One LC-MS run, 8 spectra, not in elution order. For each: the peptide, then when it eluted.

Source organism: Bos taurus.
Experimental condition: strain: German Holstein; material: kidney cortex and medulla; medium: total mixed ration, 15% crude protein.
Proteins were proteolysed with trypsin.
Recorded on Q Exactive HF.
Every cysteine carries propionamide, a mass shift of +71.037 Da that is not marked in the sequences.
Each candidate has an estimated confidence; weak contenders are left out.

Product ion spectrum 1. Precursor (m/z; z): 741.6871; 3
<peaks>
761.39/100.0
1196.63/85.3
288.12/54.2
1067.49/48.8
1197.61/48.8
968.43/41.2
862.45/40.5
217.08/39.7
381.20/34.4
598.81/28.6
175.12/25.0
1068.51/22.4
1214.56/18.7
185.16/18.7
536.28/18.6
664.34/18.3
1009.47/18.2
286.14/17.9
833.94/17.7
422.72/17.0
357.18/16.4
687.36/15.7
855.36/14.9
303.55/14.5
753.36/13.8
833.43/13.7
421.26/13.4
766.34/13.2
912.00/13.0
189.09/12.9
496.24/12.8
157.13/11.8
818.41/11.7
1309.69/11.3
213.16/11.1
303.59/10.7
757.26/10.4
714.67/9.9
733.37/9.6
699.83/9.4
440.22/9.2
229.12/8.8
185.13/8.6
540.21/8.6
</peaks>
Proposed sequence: VISEHGESEVFM[Oxidation]TPQDFVR
Match confidence: 99%
Annotated peaks: [(761.39, "y(6)"), (1067.49, "b(10)"), (968.43, "b(9)"), (217.08, "SE internal"), (381.20, "y(6)++"), (175.12, "y(1)"), (1214.56, "b(11)"), (185.16, "a(2)"), (536.28, "y(4)"), (664.34, "y(5)"), (1009.47, "y(8)"), (422.72, "y(7)-H2O++"), (421.26, "y(3)"), (189.09, "SE-CO internal"), (496.24, "y(8)-H2O++"), (213.16, "b(2)")]
RT (min): 57.1

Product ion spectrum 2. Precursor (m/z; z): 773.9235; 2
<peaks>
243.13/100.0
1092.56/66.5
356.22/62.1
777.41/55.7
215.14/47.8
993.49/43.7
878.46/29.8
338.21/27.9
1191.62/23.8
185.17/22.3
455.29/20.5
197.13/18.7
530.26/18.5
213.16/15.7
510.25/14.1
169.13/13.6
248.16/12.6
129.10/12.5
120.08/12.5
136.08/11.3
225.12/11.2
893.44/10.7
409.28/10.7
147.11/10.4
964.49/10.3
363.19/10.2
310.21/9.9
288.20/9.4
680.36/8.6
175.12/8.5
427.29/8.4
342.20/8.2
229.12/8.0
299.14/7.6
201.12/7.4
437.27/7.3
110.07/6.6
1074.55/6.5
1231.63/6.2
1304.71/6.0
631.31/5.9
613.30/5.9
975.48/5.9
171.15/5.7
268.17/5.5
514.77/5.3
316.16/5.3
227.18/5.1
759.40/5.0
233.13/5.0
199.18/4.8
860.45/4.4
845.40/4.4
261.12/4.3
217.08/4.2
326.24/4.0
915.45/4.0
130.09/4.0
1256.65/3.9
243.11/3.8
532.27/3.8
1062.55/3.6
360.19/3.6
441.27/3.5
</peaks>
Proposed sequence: ELLVVDTPGLFDTK
Match confidence: 99%
Annotated peaks: [(243.13, "b(2)"), (1092.56, "y(10)"), (356.22, "b(3)"), (777.41, "y(7)"), (215.14, "a(2)"), (993.49, "y(9)"), (878.46, "y(8)"), (338.21, "b(3)-H2O"), (1191.62, "y(11)"), (185.17, "LV-CO internal"), (455.29, "b(4)"), (530.26, "PGLFD internal"), (213.16, "LV internal"), (510.25, "y(4)"), (248.16, "y(2)"), (129.10, "y(1)-H2O"), (120.08, "immonium F"), (225.12, "b(2)-H2O"), (147.11, "y(1)"), (363.19, "y(3)"), (680.36, "y(6)"), (427.29, "a(4)"), (437.27, "b(4)-H2O"), (1074.55, "y(10)-H2O"), (1304.71, "y(12)"), (631.31, "PGLFDT internal"), (975.48, "y(9)-H2O"), (268.17, "PGL internal"), (227.18, "LL internal"), (759.40, "y(7)-H2O"), (199.18, "LL-CO internal"), (860.45, "y(8)-H2O"), (217.08, "DT internal"), (326.24, "LLV internal"), (130.09, "y(1)-NH3")]
Looks chimeric with: MRPFPGTQLLDVAGGTGDIAFR [z=3] - y(1) 175.12, b(4) 532.27, y(9) 893.44, b(8) 915.45, y(10) 964.49, b(11) 1256.65
RT (min): 79.6

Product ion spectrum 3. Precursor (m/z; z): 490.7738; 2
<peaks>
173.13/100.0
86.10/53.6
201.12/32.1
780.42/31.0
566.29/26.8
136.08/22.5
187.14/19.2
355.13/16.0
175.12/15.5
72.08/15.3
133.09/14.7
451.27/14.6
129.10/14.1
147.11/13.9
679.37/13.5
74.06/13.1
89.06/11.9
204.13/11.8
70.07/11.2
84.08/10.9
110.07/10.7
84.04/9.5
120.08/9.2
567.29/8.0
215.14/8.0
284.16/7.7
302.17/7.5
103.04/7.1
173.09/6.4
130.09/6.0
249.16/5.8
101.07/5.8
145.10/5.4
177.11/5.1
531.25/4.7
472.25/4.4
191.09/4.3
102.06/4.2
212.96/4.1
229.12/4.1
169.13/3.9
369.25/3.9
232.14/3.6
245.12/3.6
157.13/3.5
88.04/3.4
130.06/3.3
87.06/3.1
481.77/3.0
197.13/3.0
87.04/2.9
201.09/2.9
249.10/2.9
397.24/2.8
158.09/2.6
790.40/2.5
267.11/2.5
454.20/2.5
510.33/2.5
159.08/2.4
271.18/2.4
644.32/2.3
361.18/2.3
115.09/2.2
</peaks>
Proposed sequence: SLTIDYIR
Match confidence: 99%
Annotated peaks: [(173.13, "a(2)"), (86.10, "immonium L/I"), (201.12, "b(2)"), (780.42, "y(6)"), (566.29, "y(4)"), (136.08, "immonium Y"), (187.14, "LT-CO internal"), (175.12, "y(1)"), (451.27, "y(3)"), (679.37, "y(5)"), (74.06, "immonium T"), (215.14, "LT internal"), (284.16, "b(3)-H2O"), (302.17, "b(3)"), (229.12, "ID internal"), (88.04, "immonium D"), (481.77, "precursor-H2O++"), (197.13, "LT-H2O internal"), (397.24, "b(4)-H2O"), (158.09, "y(1)-NH3"), (271.18, "y(2)-NH3")]
RT (min): 51.6

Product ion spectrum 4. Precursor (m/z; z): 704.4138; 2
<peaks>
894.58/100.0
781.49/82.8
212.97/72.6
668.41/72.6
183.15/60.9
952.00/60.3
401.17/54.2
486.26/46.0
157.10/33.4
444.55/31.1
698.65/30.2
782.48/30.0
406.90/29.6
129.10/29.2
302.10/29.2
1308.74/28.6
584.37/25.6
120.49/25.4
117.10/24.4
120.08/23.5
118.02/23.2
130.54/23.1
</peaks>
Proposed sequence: VGEDILITAHVLK
Match confidence: 99%
Annotated peaks: [(894.58, "y(8)"), (781.49, "y(7)"), (668.41, "y(6)"), (401.17, "b(4)"), (157.10, "b(2)"), (129.10, "a(2)"), (302.10, "GED internal"), (1308.74, "y(12)")]
RT (min): 64.2

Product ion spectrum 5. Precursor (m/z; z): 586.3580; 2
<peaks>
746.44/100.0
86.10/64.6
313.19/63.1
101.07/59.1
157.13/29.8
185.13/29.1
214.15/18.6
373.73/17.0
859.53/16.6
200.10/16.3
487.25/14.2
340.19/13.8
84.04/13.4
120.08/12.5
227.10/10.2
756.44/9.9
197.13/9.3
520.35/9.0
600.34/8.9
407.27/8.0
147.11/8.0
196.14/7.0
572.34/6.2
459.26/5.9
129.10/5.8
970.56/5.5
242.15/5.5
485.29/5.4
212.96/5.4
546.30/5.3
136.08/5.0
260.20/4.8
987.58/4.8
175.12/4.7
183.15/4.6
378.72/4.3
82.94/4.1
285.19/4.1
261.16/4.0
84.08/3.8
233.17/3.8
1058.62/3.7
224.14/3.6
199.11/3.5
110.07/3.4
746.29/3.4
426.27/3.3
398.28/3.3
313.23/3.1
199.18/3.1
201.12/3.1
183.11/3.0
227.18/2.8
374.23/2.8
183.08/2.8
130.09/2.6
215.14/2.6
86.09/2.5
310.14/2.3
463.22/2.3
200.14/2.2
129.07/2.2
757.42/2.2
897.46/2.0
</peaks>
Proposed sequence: LAQIPELFLK
Match confidence: 99%
Annotated peaks: [(746.44, "y(6)"), (86.10, "immonium L/I"), (313.19, "b(3)"), (101.07, "immonium Q"), (157.13, "a(2)"), (185.13, "b(2)"), (214.15, "QI-CO internal"), (373.73, "y(6)++"), (859.53, "y(7)"), (200.10, "AQ internal"), (487.25, "PELF internal"), (340.19, "IPE internal"), (84.04, "immonium E-H2O"), (120.08, "immonium F"), (227.10, "PE internal"), (520.35, "y(4)"), (600.34, "PELFL internal"), (407.27, "y(3)"), (147.11, "y(1)"), (129.10, "y(1)-H2O"), (970.56, "y(8)-NH3"), (242.15, "QI internal"), (485.29, "y(8)-H2O++"), (260.20, "y(2)"), (987.58, "y(8)"), (285.19, "a(3)"), (261.16, "LF internal"), (84.08, "immonium K-NH3"), (233.17, "LF-CO internal"), (1058.62, "y(9)"), (199.11, "PE-CO internal"), (426.27, "b(4)"), (398.28, "a(4)"), (130.09, "y(1)-NH3")]
RT (min): 73.7

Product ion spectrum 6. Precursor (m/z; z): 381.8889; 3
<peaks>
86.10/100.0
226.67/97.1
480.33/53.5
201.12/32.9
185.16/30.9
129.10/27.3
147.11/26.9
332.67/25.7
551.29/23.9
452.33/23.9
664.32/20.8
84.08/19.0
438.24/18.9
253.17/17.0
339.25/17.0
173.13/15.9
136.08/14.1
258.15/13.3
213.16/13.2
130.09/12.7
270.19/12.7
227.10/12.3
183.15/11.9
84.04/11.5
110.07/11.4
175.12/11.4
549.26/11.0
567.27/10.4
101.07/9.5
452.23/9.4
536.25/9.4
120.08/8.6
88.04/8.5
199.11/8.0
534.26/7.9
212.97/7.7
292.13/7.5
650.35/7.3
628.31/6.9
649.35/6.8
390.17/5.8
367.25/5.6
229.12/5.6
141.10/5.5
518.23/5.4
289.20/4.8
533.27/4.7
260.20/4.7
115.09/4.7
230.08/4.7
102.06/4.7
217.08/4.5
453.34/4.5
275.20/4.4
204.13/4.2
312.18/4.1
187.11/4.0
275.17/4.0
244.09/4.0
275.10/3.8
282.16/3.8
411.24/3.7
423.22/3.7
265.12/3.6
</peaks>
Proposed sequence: IRPIPEYQK
Match confidence: 99%
Annotated peaks: [(86.10, "immonium L/I"), (480.33, "b(4)"), (129.10, "y(1)-H2O"), (147.11, "y(1)"), (332.67, "y(5)++"), (452.33, "a(4)"), (664.32, "y(5)"), (84.08, "immonium K-NH3"), (438.24, "y(3)"), (253.17, "b(2)-NH3"), (339.25, "a(3)"), (136.08, "immonium Y"), (258.15, "y(2)-NH3"), (130.09, "y(1)-NH3"), (270.19, "b(2)"), (227.10, "PE internal"), (84.04, "immonium E-H2O"), (175.12, "b(3)-H2O++"), (549.26, "y(4)-H2O"), (567.27, "y(4)"), (101.07, "immonium Q"), (199.11, "PE-CO internal"), (292.13, "YQ internal"), (390.17, "PEY internal"), (367.25, "b(3)"), (518.23, "PEYQ internal"), (289.20, "b(5)++"), (102.06, "immonium E"), (275.17, "y(2)")]
RT (min): 28.2

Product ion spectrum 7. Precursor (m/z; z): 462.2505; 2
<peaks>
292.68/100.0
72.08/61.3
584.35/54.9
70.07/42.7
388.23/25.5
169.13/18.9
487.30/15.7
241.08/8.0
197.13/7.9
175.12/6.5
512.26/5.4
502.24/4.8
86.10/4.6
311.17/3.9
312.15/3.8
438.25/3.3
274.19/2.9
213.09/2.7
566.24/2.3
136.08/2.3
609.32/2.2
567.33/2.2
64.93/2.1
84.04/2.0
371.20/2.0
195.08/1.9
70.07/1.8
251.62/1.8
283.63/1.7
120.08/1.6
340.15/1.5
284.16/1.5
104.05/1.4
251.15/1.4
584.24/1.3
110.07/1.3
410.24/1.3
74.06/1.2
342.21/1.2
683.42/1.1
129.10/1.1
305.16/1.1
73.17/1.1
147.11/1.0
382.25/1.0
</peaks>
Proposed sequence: [Gln->pyro-Glu]-QEVPVNVR
Match confidence: 99%
Annotated peaks: [(292.68, "y(5)++"), (72.08, "immonium V"), (584.35, "y(5)"), (70.07, "immonium P"), (388.23, "y(3)"), (169.13, "VP-CO internal"), (487.30, "y(4)"), (241.08, "b(2)"), (197.13, "VP internal"), (175.12, "y(1)"), (311.17, "PVN internal"), (312.15, "a(3)"), (274.19, "y(2)"), (213.09, "a(2)"), (567.33, "y(5)-NH3"), (84.04, "a(1)"), (371.20, "y(3)-NH3"), (340.15, "b(3)"), (284.16, "y(5)-NH3++"), (410.24, "VPVN internal"), (342.21, "y(6)++"), (683.42, "y(6)")]
RT (min): 44.4

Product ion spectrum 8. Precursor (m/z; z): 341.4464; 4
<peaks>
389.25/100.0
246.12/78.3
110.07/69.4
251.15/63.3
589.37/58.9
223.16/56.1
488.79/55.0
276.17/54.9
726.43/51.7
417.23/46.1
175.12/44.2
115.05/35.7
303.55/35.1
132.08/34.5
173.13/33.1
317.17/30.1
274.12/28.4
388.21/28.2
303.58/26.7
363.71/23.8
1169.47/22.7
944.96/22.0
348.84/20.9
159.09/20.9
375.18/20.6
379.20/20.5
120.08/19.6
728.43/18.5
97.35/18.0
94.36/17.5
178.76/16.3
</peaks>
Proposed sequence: ISWHLHSLLTR
Match confidence: 99%
Annotated peaks: [(389.25, "y(3)"), (246.12, "SW-CO internal"), (110.07, "immonium H"), (251.15, "HL internal"), (589.37, "y(5)"), (223.16, "HL-CO internal"), (488.79, "y(8)++"), (276.17, "y(2)"), (726.43, "y(6)"), (417.23, "y(10)+++"), (175.12, "y(1)"), (173.13, "a(2)"), (274.12, "SW internal"), (363.71, "y(6)++"), (159.09, "immonium W")]
RT (min): 61.7